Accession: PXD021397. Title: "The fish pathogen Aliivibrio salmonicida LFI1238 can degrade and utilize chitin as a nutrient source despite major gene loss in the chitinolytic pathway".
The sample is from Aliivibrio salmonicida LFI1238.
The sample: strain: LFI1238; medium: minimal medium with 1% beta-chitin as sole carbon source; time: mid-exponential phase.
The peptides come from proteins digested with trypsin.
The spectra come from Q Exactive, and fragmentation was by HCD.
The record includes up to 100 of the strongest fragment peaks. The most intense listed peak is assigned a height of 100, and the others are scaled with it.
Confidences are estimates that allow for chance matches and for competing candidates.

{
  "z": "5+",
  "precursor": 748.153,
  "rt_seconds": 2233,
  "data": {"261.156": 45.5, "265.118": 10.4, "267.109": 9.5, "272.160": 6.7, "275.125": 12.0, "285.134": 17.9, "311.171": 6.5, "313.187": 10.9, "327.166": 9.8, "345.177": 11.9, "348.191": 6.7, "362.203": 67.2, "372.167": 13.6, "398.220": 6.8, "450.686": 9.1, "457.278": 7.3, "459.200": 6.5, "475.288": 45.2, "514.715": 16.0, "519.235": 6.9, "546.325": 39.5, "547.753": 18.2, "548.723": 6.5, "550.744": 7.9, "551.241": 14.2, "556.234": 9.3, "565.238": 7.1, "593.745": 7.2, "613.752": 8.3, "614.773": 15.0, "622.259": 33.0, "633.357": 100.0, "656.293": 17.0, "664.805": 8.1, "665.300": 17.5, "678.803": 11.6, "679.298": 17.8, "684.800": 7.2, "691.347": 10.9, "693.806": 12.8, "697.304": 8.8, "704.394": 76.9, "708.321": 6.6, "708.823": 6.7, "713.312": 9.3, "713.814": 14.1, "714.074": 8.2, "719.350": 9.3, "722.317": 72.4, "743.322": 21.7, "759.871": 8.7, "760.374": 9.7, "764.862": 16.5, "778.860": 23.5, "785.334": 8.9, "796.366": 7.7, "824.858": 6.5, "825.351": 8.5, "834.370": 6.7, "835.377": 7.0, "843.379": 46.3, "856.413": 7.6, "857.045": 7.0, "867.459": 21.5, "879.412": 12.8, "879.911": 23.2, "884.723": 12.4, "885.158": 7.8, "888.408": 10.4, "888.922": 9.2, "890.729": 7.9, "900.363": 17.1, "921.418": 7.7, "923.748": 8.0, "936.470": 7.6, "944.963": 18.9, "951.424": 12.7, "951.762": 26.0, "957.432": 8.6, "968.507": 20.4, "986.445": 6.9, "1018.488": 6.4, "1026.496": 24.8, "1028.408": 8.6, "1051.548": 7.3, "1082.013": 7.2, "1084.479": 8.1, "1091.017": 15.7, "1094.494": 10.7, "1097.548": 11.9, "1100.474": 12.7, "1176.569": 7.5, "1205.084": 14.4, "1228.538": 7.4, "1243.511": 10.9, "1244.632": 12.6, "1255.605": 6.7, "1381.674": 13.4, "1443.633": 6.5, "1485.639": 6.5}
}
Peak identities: 261.16 -> y2+, 265.12 -> int TY, 267.11 -> int HE, 272.16 -> int SAL, 275.13 -> int HH, 285.13 -> int HF, 345.18 -> y3-NH3+, 348.19 -> b3+, 362.20 -> y3+, 372.17 -> int FSH, 457.28 -> y4-H2O+, 475.29 -> y4+, 519.24 -> int FSHF, 546.33 -> y5+, 550.74 -> b9++, 614.77 -> b10++, 633.36 -> y6+, 656.29 -> b11-H2O++, 665.30 -> b11++, 684.80 -> b12-H2O++, 691.35 -> y12++, 693.81 -> b12++, 704.39 -> y7+, 713.31 -> b13-H2O++, 713.81 -> b13-H2O++ isotope, 719.35 -> b6+, 722.32 -> b13++, 759.87 -> y13++, 760.37 -> y13++ isotope, 778.86 -> b14++, 834.37 -> b15-H2O++, 843.38 -> b15++, 856.41 -> b7+, 867.46 -> y8+, 879.41 -> y15-H2O++, 879.91 -> y15-NH3++, 923.75 -> b23+++, 944.96 -> y16++, 957.43 -> b24+++, 968.51 -> y9+, 1026.50 -> y17++, 1082.01 -> y18-H2O++, 1091.02 -> y18++, 1097.55 -> y10+, 1100.47 -> b9+, 1228.54 -> b10+, 1381.67 -> y12+, 1443.63 -> b13+
Candidates, best first:
- TVFSHFHEDQTGGLEYLQEHHFETYASALTNK 99%
Modified residues: none; Cleavages seen: 22 of 31; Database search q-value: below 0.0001; Source protein: beta-lactamase (VSAL_I1214, B6EJN4); Protein positions: 101-132; Organism: Aliivibrio salmonicida; Neutral mass: 3735.729 Da